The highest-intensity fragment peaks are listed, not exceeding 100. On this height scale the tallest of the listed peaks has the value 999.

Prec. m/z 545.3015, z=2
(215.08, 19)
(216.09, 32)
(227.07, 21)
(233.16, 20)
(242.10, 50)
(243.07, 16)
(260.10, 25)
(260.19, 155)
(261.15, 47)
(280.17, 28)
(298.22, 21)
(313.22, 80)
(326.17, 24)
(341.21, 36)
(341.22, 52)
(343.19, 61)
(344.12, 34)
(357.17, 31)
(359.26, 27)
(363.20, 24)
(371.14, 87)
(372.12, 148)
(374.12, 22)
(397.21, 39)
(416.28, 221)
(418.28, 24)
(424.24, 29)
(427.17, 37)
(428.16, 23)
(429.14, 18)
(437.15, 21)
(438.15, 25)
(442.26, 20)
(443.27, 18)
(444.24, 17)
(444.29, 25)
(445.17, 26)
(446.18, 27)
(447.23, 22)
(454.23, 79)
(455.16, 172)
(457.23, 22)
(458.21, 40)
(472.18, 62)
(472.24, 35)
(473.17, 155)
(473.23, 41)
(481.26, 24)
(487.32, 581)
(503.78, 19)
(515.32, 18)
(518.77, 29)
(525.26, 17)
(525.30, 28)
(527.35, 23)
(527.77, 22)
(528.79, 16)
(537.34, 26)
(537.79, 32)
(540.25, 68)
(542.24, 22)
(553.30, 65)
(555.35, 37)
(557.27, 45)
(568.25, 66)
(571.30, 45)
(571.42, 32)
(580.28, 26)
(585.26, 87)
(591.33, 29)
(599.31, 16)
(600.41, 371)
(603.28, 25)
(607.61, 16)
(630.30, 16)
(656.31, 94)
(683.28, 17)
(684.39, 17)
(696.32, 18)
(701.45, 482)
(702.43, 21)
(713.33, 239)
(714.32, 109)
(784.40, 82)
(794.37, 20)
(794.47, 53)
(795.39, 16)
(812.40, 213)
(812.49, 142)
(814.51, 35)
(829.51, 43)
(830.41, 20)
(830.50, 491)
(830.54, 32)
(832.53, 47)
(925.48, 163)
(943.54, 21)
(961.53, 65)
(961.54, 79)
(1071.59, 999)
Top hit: QMETLAGVLK
Est. probability: 0.99
Also possible: none
Modified residues: none; Molecular formula: C47H84N12O15S; Calculated mass: 1088.5900 Da; Intensity explained: 53%; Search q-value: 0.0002; Observed mass: 1088.588 Da; Specificity: one end was not made by the enzyme; Order not shown by the fragments: G7-V8, L9-K10
Fragment annotation: {"260.19": "y2", "416.28": "y4", "487.32": "y5", "600.41": "y6", "701.45": "y7", "830.50": "y8", "961.54": "y9", "260.10": "b2", "603.28": "b5", "830.41": "b8", "812.49": "y8-H2O", "943.54": "y9-H2O", "242.10": "b2-H2O", "371.14": "b3-H2O", "372.12": "b3-NH3", "472.18": "b4-H2O", "473.17": "b4-NH3", "656.31": "b6-H2O", "713.33": "b7-H2O", "714.32": "b7-NH3", "812.40": "b8-H2O", "925.48": "b9-H2O", "343.19": "internal-TLAG"}

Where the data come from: Species sampled: Caulobacter vibrioides NA1000. Experimental condition: strain: NA1000; material: whole cells. The digestion used trypsin. The mass spectrometer was timsTOF Pro.